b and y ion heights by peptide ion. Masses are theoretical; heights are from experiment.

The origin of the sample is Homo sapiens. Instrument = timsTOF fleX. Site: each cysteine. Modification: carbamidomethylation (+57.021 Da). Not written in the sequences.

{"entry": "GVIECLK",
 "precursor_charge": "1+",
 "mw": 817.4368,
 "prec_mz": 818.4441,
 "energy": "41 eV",
 "peak_list": [[420.228, 100.00, "y_3"], [672.339, 91.46, "b_6"], [399.224, 86.04, "b_4"], [260.197, 62.79, "y_2"], [549.270, 49.61, "y_4"], [662.354, 43.41, "y_5"], [559.254, 42.63, "b_5"], [270.181, 31.79, "b_3"]]}

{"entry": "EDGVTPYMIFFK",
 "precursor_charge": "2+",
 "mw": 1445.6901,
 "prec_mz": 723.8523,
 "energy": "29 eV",
 "peak_list": [[945.490, 100.00, "y_7"], [1046.538, 88.96, "y_8"], [441.250, 75.34, "y_3"], [401.167, 72.71, "b_4"], [302.098, 52.59, "b_3"], [294.181, 49.34, "y_2"], [893.371, 44.80, "b_8"], [1145.606, 38.31, "y_9"], [685.374, 36.35, "y_5"], [1202.628, 33.11, "y_10"], [848.438, 25.32, "y_6"], [554.334, 22.08, "y_4"], [1006.455, 22.08, "b_9"], [502.214, 17.53, "b_5"], [1153.523, 16.88, "b_10"]]}

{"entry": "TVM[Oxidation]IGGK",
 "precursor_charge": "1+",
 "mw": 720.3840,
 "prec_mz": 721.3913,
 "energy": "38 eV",
 "peak_list": [[348.159, 100.00, "b_3"], [261.156, 88.48, "y_3"], [374.240, 75.98, "y_4"], [461.243, 59.62, "b_4"], [575.286, 58.64, "b_6"], [521.275, 48.07, "y_5"]]}

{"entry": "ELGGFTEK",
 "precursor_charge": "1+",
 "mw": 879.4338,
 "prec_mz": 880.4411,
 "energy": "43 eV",
 "peak_list": [[377.203, 100.00, "y_3"], [581.293, 66.99, "y_5"], [734.336, 62.40, "b_7"], [605.293, 55.03, "b_6"], [524.271, 54.15, "y_4"], [638.314, 40.36, "y_6"]]}

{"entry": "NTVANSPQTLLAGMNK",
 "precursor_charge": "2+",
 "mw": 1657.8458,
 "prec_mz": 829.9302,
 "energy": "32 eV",
 "peak_list": [[633.339, 100.00, "y_6"], [587.278, 66.41, "b_6"], [449.218, 57.32, "y_4"], [500.246, 56.54, "b_5"], [315.166, 46.24, "b_3"], [1072.582, 39.53, "y_10"], [1267.664, 39.14, "b_13"], [520.255, 37.16, "y_5"], [1159.614, 37.16, "y_11"], [1344.694, 36.77, "y_13"], [847.471, 35.18, "y_8"], [216.098, 33.59, "b_2"], [386.203, 24.90, "b_4"], [684.331, 24.90, "b_7"], [1026.521, 23.72, "b_10"], [1210.643, 20.95, "b_12"], [913.437, 20.56, "b_9"], [975.529, 20.56, "y_9"], [1273.657, 19.76, "y_12"], [746.423, 16.60, "y_7"], [812.390, 16.21, "b_8"], [261.156, 13.83, "y_2"], [1398.705, 12.65, "b_14"], [1139.605, 9.88, "b_11"], [392.196, 5.93, "y_3"]]}

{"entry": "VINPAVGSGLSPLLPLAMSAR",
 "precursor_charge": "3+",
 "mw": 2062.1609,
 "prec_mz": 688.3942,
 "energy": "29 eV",
 "peak_list": [[373.205, 100.00, "y_7++"], [995.552, 67.68, "b_11"], [745.403, 62.65, "y_7"], [795.436, 39.40, "b_9"], [594.361, 29.30, "b_6"], [908.520, 12.12, "b_10"], [1068.623, 10.10, "y_10"]]}

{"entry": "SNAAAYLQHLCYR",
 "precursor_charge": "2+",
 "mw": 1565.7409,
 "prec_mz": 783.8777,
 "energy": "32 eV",
 "peak_list": [[338.182, 100.00, "y_2"], [876.414, 73.39, "y_6"], [498.213, 71.29, "y_3"], [748.356, 68.07, "y_5"], [989.499, 67.04, "y_7"], [611.297, 65.97, "y_4"], [691.341, 48.93, "b_7"], [819.400, 48.93, "b_8"], [1069.542, 48.93, "b_10"], [578.257, 35.11, "b_6"], [344.156, 23.40, "b_4"], [956.458, 23.40, "b_9"], [1223.599, 20.21, "y_9"], [1152.562, 9.58, "y_8"]]}

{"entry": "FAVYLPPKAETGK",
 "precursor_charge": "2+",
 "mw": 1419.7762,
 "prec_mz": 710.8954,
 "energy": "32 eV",
 "peak_list": [[827.462, 100.00, "y_8"], [730.409, 82.37, "y_7"], [594.329, 79.39, "b_5"], [940.546, 77.93, "y_9"], [505.262, 30.88, "y_5"]]}

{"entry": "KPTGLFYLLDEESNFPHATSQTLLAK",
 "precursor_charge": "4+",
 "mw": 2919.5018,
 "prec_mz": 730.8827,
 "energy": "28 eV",
 "peak_list": [[861.504, 100.00, "y_8"], [404.224, 89.40, "b_7++"], [822.423, 74.32, "y_15++"], [877.935, 72.56, "b_15++"], [944.458, 70.80, "y_17++"], [1001.000, 69.92, "y_18++"], [757.902, 61.08, "y_14++"], [497.308, 58.40, "b_5"], [517.308, 56.64, "b_9++"], [807.440, 49.56, "b_7"], [1057.542, 48.68, "y_19++"], [920.524, 42.48, "b_8"], [760.456, 38.94, "y_7"], [545.366, 38.06, "y_5"], [1148.635, 31.86, "b_10"], [1033.608, 28.32, "b_9"], [644.377, 23.89, "b_6"]]}

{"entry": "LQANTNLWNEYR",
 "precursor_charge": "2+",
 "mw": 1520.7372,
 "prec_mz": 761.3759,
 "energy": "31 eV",
 "peak_list": [[242.150, 100.00, "b_2"], [528.278, 74.80, "b_5"], [767.347, 71.44, "y_5"], [1280.602, 65.53, "y_10"], [581.268, 64.70, "y_4"], [941.484, 60.50, "b_8"], [1347.633, 55.47, "b_11"], [338.182, 52.93, "y_2"], [313.187, 51.27, "b_3"], [642.321, 47.90, "b_6"], [1209.565, 47.07, "y_9"], [994.474, 43.70, "y_7"], [755.405, 42.02, "b_7"], [1095.522, 31.10, "y_8"], [467.225, 19.32, "y_3"], [880.431, 15.12, "y_6"], [427.230, 9.24, "b_4"]]}

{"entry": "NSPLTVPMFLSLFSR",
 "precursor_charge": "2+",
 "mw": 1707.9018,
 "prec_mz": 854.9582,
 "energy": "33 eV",
 "peak_list": [[612.335, 100.00, "b_6"], [1097.581, 58.84, "y_9"], [513.267, 41.19, "b_5"], [1297.697, 30.05, "y_11"], [869.488, 24.18, "y_7"], [709.388, 21.57, "b_7"], [1507.834, 18.96, "y_13"], [1196.650, 15.03, "y_10"], [987.497, 5.88, "b_9"]]}